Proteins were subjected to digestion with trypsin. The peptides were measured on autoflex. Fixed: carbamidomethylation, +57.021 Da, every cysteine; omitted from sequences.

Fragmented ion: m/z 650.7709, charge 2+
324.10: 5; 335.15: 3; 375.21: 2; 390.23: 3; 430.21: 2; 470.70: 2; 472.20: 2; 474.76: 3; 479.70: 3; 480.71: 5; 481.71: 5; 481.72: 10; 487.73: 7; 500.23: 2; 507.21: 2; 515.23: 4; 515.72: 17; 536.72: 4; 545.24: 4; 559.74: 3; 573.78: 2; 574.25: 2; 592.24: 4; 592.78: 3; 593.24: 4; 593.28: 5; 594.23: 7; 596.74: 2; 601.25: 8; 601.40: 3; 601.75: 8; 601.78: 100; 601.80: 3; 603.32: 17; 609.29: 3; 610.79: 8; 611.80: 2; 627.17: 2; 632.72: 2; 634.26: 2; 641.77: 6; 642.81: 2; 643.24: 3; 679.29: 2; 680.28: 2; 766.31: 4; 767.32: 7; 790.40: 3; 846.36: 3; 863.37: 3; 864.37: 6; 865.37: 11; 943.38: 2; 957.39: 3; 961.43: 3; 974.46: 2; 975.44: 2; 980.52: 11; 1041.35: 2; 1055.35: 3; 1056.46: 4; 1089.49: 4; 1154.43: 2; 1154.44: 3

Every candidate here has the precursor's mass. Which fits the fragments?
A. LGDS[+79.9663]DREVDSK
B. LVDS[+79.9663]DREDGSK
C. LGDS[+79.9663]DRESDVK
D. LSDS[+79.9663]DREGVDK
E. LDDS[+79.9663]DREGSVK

Chosen: E (LDDS[+79.9663]DREGSVK). b and y ions with a match: 2 for A, 3 for B, 3 for C, 2 for D and 7 for E.

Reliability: 0.98
What each peak is:
* 390.23 = y4
* 430.21 = y8-H3PO4(2+)
* 470.70 = y8-NH3(2+)
* 487.73 = y9-H3PO4(2+)
* 536.72 = y9(2+)
* 545.24 = y10-H3PO4(2+)
* 594.23 = y10(2+)
* 601.78 = p-H3PO4(2+)
* 641.77 = p-H2O(2+)
* 790.40 = y7
* 957.39 = y8
* 974.46 = y9-H3PO4
* 1055.35 = b9
* 1056.46 = b10-H3PO4
* 1089.49 = y10-H3PO4
* 1154.44 = b10